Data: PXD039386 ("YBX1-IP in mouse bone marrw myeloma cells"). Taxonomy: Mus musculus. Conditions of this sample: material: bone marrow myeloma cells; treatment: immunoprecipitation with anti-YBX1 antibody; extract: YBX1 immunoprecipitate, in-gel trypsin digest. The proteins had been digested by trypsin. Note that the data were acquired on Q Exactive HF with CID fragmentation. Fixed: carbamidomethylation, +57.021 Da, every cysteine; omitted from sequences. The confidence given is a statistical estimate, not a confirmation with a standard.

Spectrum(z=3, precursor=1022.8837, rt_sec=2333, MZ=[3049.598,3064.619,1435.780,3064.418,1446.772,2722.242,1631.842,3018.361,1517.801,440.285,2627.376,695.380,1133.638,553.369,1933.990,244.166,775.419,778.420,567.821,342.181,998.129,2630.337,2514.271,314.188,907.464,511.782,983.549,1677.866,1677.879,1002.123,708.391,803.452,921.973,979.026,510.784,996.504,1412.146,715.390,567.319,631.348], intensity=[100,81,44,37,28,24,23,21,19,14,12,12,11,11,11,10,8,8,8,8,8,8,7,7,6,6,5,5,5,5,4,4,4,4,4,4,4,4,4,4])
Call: HGLANLTAELLQQGANPNLQTEEALPVPK
Reliability: almost certain, 99%
Other possibilities: none
Intensity explained: 42%
Cleavages seen: 14 of 28
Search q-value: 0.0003
Protein match: Rabankyrin-5 (Ankfy1, Q810B6)
Position in protein: 501-529
Species: Mus musculus
Residues whose order the peaks leave open: H1-A8, P17-N18, L19-Q20, T21-A24, P26-V27, P28-K29
Peaks accounted for:
mz,ion
244.166,y2
440.285,y4
510.784,b10++
553.369,y5
567.319,b11++
631.348,b12++
695.380,b13++
775.419,y14++
778.420,b8
907.464,b9
921.973,b18++
983.549,y9
1133.638,b11
1435.780,y13
1446.772,b14
1517.801,b15
1631.842,b16
1677.879,y16
1933.990,y18
2514.271,b24
2627.376,b25